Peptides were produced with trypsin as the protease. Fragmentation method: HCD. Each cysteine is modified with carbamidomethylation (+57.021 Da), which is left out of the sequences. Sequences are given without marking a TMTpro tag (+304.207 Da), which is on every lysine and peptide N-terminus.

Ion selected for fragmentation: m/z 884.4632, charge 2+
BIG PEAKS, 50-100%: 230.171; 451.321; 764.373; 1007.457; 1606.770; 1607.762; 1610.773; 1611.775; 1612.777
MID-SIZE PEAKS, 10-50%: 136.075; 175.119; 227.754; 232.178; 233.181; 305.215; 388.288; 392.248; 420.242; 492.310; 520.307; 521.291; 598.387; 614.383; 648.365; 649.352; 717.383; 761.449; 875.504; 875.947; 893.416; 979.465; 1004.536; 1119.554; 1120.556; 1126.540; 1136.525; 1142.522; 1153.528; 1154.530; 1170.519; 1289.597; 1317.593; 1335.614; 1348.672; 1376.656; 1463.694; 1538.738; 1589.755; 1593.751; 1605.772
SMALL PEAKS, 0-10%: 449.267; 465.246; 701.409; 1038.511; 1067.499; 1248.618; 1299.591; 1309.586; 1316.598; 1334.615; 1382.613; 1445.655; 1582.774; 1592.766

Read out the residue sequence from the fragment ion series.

The precursor appears at m/z 884.4632 with charge 2+; its neutral mass is 1766.912 Da.

The y-ion series, read from the C-terminus, with a start of 19.018 (water plus a proton):
y1 451.321: +432.303 = K(+304.21)
y2 598.387: +147.066 = F
y3 761.449: +163.062 = Y
y4 875.504: +114.055 = N
y5 1004.536: +129.032 = E
y6 1119.554: +115.018 = D
y8 1348.672: +229.118 = a gap that may be Q + T (this step gives no order)
From the final y ion to the full peptide (MH+): 419.25 = D with the terminal +304.21

Reading from the N-terminal end, the b series starts at a proton (1.007):
b1 420.242: +419.235 = D with the terminal +304.21
b2 521.291: +101.049 = T
b3 649.352: +128.061 = Q
b4 764.373: +115.021 = D
b5 893.416: +129.043 = E
b6 1007.457: +114.041 = N
b7 1170.519: +163.062 = Y
b8 1317.593: +147.074 = F
Difference between MH+ less water and the last b ion: 432.32 = K(+304.21)

DTQDENYFK is the matched peptide, and its calculated mass is 1766.897 Da.

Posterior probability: 90%
Peak labels: 136.075 is imm. Y | 305.215 is tag ion | 392.248 is a1 | 420.242 is b1 | 451.321 is y1 | 521.291 is b2 | 598.387 is y2 | 649.352 is b3 | 761.449 is y3 | 764.373 is b4 | 875.504 is y4 | 875.947 is p-17^2+ | 893.416 is b5 | 979.465 is a6 | 1004.536 is y5 | 1007.457 is b6 | 1119.554 is y6 | 1142.522 is a7 | 1170.519 is b7 | 1289.597 is a8 | 1299.591 is b8-18 | 1317.593 is b8 | 1348.672 is y8